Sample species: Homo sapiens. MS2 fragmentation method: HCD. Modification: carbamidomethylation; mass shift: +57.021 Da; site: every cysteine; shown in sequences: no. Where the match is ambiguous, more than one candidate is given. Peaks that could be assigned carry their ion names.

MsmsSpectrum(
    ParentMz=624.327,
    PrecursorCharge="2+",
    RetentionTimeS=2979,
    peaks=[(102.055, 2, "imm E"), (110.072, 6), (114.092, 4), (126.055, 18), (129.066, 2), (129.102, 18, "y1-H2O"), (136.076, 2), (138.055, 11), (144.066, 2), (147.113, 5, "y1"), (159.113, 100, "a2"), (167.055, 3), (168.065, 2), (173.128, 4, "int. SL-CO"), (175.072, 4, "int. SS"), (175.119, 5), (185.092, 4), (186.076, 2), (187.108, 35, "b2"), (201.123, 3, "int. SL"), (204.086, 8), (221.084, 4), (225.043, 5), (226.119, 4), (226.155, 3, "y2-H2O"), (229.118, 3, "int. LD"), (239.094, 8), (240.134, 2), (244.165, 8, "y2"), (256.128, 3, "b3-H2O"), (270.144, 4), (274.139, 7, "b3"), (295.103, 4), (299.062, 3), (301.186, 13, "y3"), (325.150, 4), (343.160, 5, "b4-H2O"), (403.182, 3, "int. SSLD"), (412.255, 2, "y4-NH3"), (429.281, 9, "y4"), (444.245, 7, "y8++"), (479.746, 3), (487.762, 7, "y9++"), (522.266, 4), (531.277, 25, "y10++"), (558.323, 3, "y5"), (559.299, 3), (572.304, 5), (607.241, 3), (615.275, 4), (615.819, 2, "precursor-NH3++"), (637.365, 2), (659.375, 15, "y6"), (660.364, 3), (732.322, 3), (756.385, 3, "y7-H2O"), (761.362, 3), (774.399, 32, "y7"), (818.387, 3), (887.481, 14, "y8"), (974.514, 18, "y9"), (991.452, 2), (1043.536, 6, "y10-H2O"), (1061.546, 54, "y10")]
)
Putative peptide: SVSSLDTEKGPK
Confidence: secure
Could also be: none in contention
Modifications: none
Molecular formula: C52H90N14O21
Monoisotopic mass: 1246.6405 Da
Share of listed intensity explained: 74%
Taxon: Homo sapiens
Order not shown by the fragments: S1-V2